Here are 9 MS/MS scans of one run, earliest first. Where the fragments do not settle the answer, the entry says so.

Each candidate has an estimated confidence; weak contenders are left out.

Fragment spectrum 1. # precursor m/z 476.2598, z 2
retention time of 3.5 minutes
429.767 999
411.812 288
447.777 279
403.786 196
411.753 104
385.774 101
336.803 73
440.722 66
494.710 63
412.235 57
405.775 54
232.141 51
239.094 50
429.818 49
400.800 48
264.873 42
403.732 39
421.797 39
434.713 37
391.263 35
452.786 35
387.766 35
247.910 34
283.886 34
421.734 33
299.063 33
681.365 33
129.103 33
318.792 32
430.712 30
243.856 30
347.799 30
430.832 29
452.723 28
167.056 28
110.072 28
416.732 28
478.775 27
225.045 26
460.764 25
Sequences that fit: no reliable match

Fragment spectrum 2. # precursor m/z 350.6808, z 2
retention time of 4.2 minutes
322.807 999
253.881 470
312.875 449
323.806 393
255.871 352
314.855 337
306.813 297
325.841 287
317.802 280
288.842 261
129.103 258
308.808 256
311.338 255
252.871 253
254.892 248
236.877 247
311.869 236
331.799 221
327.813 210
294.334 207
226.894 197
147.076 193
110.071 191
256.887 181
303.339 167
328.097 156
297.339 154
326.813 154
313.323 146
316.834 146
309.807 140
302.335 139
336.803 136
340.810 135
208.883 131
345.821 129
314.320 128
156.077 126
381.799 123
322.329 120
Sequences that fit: no peptide assigned

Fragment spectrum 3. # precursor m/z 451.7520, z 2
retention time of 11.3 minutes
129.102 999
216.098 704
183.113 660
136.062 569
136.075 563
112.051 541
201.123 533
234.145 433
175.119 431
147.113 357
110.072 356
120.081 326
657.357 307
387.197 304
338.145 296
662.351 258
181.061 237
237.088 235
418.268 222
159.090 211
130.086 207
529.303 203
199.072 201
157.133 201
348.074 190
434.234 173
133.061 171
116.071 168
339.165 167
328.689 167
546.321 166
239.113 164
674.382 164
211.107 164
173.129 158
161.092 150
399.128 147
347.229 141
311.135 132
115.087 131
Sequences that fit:
* EVQQALSK (0.98)
Formula: C38H67N11O14 | Calculated monoisotopic mass: 901.4869 Da | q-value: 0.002 | Protein match: Alanine--tRNA ligase (ALA1, A0A2J8DPF8) | Taxon: Verticillium dahliae
Fragment annotation:
- 129.102: y1-18
- 130.086: y1-17
- 147.113: y1
- 201.123: a2
- 211.107: b2-18
- 234.145: y2
- 328.689: y6-18^2
- 339.165: b3-18
- 347.229: y3
- 418.268: y4
- 529.303: y5-17
- 546.321: y5
- 657.357: y6-17
- 674.382: y6

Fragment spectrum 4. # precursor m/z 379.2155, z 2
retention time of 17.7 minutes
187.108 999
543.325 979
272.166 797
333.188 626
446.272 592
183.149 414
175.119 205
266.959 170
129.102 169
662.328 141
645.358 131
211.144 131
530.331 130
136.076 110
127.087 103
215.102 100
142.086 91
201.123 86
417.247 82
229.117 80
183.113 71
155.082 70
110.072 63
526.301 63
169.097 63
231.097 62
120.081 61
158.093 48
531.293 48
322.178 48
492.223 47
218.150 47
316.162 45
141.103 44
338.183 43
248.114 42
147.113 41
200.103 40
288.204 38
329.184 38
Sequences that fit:
* DVPLSAR (0.70)
Fragment annotation:
- 158.093: y1-17
- 175.119: y1
- 183.113: LS-18 internal
- 183.149: PL-28 internal
- 187.108: a2
- 201.123: LS internal
- 211.144: PL internal
- 215.102: b2
- 272.166: y5^2
- 316.162: y3-17
- 333.188: y3
- 446.272: y4
- 526.301: y5-17
- 543.325: y5

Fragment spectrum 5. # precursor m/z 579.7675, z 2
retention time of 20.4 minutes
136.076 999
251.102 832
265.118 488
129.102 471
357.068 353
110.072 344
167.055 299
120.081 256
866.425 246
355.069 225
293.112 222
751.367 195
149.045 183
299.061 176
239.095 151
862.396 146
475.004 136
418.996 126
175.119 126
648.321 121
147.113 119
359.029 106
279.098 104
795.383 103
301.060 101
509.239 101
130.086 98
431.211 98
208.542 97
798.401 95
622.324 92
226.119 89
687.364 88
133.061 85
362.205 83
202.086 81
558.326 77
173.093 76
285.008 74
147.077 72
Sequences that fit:
* YEAFNQQMK (0.80)
Fragment annotation:
- 120.081: imm. F
- 129.102: y1-18
- 130.086: y1-17
- 136.076: imm. Y
- 147.113: y1
- 265.118: a2
- 293.112: b2
- 648.321: y5
- 795.383: y6
- 866.425: y7

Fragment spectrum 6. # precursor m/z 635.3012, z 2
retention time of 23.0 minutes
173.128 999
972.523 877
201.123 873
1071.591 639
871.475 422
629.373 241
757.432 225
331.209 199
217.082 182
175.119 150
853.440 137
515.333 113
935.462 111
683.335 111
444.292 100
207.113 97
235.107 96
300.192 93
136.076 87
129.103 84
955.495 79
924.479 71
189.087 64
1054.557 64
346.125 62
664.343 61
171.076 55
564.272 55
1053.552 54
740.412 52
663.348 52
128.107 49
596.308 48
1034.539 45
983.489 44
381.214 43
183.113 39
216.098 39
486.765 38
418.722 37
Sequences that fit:
* TDEAGLSSQFSK (0.90)
Formula: C53H84N14O22 | Calculated monoisotopic mass: 1268.5885 Da | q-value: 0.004 | Protein match: Pumilio homology domain family member 3 (VDGE_05909, A0A444RZH3) | Taxon: Verticillium dahliae
Fragment annotation:
- 129.103: y1-18
- 189.087: a2
- 217.082: b2
- 346.125: b3
- 381.214: y3
- 596.308: y5
- 683.335: y6
- 853.440: y8
- 924.479: y9

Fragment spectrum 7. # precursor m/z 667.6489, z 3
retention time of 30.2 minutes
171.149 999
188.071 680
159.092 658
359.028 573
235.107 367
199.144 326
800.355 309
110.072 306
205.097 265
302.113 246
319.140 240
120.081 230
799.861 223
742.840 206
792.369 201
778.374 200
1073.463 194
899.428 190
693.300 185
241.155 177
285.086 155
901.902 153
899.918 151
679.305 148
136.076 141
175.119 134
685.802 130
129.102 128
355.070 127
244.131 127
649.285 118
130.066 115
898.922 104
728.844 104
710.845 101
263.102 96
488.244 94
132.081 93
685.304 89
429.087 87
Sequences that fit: no peptide assigned

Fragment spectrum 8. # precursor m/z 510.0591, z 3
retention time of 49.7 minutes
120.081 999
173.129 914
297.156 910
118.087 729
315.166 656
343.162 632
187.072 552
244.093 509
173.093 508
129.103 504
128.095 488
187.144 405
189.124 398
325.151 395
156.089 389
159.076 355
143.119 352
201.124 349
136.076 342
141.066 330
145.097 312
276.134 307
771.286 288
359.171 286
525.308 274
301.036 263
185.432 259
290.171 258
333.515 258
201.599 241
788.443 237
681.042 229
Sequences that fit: no peptide assigned

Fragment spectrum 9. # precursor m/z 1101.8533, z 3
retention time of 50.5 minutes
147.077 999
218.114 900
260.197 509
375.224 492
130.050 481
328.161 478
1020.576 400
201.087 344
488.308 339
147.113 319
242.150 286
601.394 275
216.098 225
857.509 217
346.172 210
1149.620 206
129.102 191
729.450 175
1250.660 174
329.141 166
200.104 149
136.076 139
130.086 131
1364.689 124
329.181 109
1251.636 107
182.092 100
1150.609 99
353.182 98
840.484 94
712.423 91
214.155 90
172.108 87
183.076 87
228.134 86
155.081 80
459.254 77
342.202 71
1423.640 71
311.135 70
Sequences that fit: no confident match

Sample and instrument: The peptides come from proteins digested with trypsin. MS2 spectra: HCD, acquired on Q Exactive.